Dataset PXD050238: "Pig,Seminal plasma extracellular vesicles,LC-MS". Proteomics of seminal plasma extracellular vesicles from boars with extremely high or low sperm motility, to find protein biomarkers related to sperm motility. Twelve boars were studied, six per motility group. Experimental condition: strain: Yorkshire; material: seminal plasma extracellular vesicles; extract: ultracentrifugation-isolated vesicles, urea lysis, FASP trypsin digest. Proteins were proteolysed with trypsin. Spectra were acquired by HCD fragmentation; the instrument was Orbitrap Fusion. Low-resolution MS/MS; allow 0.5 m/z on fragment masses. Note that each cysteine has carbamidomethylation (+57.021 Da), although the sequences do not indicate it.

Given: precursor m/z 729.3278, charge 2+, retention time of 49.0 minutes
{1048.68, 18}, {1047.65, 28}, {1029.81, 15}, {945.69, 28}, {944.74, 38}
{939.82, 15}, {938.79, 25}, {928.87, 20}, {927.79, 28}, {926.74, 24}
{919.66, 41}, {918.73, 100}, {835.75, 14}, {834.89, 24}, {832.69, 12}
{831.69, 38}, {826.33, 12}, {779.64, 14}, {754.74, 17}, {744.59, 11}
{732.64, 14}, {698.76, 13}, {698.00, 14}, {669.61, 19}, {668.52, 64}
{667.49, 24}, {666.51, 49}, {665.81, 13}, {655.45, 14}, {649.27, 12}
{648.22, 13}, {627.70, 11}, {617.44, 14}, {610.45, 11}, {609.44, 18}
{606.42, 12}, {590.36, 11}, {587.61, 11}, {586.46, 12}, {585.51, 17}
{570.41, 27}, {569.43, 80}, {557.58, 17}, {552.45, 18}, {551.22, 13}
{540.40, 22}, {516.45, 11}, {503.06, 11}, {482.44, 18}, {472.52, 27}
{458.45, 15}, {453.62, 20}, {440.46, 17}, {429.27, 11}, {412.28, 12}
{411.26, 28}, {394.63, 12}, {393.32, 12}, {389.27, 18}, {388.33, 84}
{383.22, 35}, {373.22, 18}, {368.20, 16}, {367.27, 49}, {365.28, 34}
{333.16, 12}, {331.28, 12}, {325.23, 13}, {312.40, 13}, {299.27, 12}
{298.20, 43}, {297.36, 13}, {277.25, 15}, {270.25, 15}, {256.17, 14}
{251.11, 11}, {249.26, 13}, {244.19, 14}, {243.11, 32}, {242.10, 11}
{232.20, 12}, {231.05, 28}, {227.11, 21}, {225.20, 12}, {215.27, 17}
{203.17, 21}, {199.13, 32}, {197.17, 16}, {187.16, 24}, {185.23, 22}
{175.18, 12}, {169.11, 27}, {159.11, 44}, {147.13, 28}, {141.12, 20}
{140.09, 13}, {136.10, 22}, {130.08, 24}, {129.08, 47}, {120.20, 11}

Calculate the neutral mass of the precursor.
Computed: 1456.641 Da. Method: (m/z − 1.00728) × 2.

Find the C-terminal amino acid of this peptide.
K (lysine).

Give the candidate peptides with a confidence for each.
[Gln->pyro-Glu]-QGELESYVSDGYK
ID confidence: firm, 99%

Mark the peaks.
mz,ion
129.08,y1-H2O+
136.10,Y immonium
141.12,a2+
147.13,y1+
169.11,b2+
270.25,a3+
298.20,b3+
367.27,y3+
368.20,y3+ iso1
393.32,b4-H2O+
411.26,b4+
482.44,y4+
540.40,b5+
569.43,y5+
570.41,y5+ iso1
609.44,b6-H2O+
668.52,y6+
669.61,y6+ iso1
831.69,y7+
832.69,y7+ iso1
918.73,y8+
919.66,y8+ iso1
1047.65,y9+
1048.68,y9+ iso1

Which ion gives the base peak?
The ion y8+ gives the peak at m/z 918.73; it corresponds to the last 8 residues (SYVSDGYK), charge 1+.

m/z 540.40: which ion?
What appears at m/z 540.40 is b5+, namely the first 5 residues (QGELE), charge 1+.

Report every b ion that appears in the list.
b2, b3, b4 and b5.

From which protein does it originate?
BAR/IMD domain-containing adapter protein 2 (BAIAP2, A0A8D1ZMC7), residues 172 to 184 (not unique: other genes encoding it, 4).